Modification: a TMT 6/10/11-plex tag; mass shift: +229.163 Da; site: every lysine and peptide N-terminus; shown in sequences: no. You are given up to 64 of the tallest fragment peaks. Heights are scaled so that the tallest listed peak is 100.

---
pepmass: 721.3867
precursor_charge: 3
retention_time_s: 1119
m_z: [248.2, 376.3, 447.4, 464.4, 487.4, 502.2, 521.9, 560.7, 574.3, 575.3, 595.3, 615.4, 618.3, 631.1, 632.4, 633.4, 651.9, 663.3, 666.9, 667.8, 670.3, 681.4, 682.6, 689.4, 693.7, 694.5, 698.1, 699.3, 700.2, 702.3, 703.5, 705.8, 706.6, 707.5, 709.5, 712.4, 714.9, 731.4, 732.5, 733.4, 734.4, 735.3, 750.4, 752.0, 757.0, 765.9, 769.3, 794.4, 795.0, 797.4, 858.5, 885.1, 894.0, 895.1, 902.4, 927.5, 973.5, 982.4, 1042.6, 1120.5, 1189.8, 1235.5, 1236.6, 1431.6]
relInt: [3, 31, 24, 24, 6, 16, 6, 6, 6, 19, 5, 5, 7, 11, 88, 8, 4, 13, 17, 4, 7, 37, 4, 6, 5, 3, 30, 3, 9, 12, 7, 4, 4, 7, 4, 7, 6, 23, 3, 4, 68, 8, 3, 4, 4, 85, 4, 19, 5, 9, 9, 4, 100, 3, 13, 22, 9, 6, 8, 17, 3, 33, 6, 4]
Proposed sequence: GM(+15.99)GTAAPAAM(+15.99)DPVVGQAK (secure, 99%)
Formula: C86[13C]8H158N22[15N]2O29S2 | Calculated monoisotopic mass: 2161.1277 Da | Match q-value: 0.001 | Measured neutral mass: 2161.138 Da | Order taken from the database: G1-A5, P7-A8, P12-V13
Assigned peaks: y1 376.3; y2 447.4; y7^2 464.4; b9^2 487.4; y8^2 521.9; b10^2 560.7; b4-18 574.3; y3 575.3; y9^2 595.3; y4-17 615.4; b11^2 618.3; y10^2 631.1; y4 632.4; y4+i 633.4; b5 663.3; b13-18^2 707.5; y12^2 714.9; y5 731.4; y5+i 732.5; b6 734.4; b6+i 735.3; y13^2 750.4; b14-18^2 757.0; b14^2 765.9; b15^2 794.4; b16^2 858.5; b17-18^2 885.1; b17^2 894.0; b8 902.4; y7 927.5; b9 973.5; y8 1042.6; b10 1120.5; y9 1189.8; b11 1235.5; b11+i 1236.6; b13 1431.6

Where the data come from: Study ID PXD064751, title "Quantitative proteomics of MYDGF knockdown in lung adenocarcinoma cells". Organism(s): Homo sapiens. The protease used was trypsin. Acquisition details: instrument Orbitrap Fusion Lumos, fragmentation CID. Fragment masses are of low resolution, good to about 0.5 m/z.